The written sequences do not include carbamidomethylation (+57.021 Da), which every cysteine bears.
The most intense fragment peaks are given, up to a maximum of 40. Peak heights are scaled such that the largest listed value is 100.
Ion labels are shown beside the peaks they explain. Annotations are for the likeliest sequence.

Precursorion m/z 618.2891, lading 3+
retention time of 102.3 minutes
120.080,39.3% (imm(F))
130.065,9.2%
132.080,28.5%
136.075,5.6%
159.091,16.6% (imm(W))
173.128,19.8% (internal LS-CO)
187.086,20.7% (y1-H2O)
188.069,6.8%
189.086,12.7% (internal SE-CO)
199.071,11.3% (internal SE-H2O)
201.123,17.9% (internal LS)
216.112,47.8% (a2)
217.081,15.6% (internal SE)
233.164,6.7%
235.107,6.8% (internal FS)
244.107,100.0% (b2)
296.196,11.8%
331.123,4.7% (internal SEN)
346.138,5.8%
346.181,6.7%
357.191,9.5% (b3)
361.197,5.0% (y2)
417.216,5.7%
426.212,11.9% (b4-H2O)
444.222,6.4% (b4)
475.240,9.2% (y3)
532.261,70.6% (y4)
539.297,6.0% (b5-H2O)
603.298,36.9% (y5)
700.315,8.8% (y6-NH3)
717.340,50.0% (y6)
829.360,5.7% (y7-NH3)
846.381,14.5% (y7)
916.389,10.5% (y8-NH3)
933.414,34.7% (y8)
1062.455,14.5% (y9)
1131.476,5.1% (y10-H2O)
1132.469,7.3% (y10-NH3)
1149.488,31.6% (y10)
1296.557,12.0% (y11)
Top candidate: GWLSLFSESENAGNRW (near certain)
Modifications: none
Molecular formula: C83H117N23O26
Intensity explained: 88%
Backbone bonds with an ion: 13 of 15
Cleavage: one end was not made by the enzyme
Order taken from the database: G1-W2, R15-W16

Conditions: The sample analysed here came from Nitrososphaera viennensis EN76. Conditions of this sample: strain: EN76; material: membrane protein complex (ammonia monooxygenase band); treatment: DSSO cross-linking; medium: freshwater medium with ammonium chloride and pyruvate, continuous culture; extract: DDM membrane extract, BN-PAGE band 7. Proteolysis was carried out with trypsin. Acquisition: HCD on Q Exactive HF.